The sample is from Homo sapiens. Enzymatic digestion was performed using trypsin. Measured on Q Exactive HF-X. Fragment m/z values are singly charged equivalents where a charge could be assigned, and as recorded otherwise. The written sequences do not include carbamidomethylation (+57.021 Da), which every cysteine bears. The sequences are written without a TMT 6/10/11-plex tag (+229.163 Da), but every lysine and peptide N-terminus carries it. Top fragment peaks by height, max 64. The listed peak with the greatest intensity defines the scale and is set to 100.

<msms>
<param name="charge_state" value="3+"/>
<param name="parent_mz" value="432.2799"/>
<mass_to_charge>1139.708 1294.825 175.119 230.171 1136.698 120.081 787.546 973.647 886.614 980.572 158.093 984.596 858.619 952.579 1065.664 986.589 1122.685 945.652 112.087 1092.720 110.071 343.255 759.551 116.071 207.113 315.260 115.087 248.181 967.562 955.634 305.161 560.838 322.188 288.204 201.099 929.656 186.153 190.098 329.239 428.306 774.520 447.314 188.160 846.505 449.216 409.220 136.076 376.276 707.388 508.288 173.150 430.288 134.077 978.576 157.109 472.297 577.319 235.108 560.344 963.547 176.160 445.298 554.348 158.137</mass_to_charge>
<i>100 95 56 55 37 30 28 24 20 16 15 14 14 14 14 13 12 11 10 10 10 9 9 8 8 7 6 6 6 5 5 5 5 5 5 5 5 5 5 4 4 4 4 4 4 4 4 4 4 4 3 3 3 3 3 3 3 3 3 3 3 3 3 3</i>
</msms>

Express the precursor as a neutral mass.
Multiplying (m/z − 1.00728) by 3 gives a neutral mass of 1293.818 Da.

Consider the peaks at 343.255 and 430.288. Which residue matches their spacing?
A difference of 87.033 is observed; it matches serine (S), residue mass 87.032.

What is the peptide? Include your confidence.
LSKVSFR, probability 0.99

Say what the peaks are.
112.087  imm. R-17
120.081  imm. F
157.109  y1-18
158.093  y1-17
175.119  y1
230.171  cleaved tag
305.161  y2-17
315.260  a1
322.188  y2
343.255  b1
409.220  y3
430.288  b2
508.288  y4
759.551  a3
787.546  b3
858.619  a4
886.614  b4
945.652  a5
952.579  y6
955.634  b5-18
973.647  b5
1294.825  p

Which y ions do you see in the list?
y1, y2, y3, y4 and y6.

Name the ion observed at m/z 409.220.
The m/z 409.220 peak is y3, meaning the last 3 residues (SFR), charge 1+.